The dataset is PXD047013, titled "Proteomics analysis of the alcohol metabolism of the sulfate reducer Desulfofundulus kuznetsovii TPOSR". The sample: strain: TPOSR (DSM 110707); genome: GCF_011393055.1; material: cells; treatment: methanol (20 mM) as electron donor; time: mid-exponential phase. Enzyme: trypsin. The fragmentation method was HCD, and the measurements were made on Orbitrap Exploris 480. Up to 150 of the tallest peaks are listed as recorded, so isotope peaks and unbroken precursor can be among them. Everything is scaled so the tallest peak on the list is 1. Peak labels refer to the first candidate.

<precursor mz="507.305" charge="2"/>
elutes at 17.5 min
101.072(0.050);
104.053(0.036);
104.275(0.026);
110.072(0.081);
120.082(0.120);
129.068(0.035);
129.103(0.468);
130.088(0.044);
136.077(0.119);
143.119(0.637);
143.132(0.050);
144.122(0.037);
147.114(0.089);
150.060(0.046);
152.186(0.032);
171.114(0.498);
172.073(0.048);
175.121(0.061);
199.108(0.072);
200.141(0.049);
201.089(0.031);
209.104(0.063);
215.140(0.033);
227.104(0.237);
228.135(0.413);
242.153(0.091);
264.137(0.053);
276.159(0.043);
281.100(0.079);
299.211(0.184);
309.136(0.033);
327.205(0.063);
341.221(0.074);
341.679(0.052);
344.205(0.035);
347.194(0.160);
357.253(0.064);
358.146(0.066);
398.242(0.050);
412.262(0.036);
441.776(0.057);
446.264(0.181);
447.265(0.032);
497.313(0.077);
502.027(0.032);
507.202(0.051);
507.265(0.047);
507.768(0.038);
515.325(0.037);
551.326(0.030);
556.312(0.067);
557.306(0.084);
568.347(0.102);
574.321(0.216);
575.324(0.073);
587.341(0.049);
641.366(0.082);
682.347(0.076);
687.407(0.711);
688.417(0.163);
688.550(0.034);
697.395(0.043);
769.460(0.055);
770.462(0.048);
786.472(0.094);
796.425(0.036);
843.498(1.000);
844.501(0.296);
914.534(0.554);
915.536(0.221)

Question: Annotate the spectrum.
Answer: Q immonium (101.072), internal AG (129.068), y1-H2O (129.103), y1-NH3 (130.088), a2 (143.119), a2 M+1 (144.122), y1 (147.114), b2 (171.114), a3 (200.141), internal AE (201.089), b3 (228.135), internal IQ (242.153), y2 (276.159), a4 (299.211), b4 (327.205), internal VIQ (341.221), y6++ (344.205), y3 (347.194), internal GVIQ (398.242), y4 (446.264), y4 M+1 (447.265), b6-NH3 (551.326), y5-H2O (556.312), b6 (568.347), y5 (574.321), y5 M+1 (575.324), y6 (687.407), y6 M+1 (688.417), y7-NH3 (769.460), y7-NH3 M+1 (770.462), y7 (786.472), y8 (843.498), y8 M+1 (844.501), y9 (914.534), y9 M+1 (915.536)

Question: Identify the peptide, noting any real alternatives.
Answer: {"VAGVIQVAEK": "very high, 99%"}

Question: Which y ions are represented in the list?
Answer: y1, y2, y3, y4, y5, y6, y7, y8 and y9.

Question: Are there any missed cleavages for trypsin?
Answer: No.

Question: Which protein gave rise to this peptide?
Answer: Putative ABC transport system substrate-binding protein (SAMN02745219_02680, A0A1M6JRJ3, Desulfofundulus thermosubterraneus), residues 236 to 245.

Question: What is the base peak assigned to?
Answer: m/z 843.498, ion y8, the last 8 residues (GVIQVAEK), charge 1+.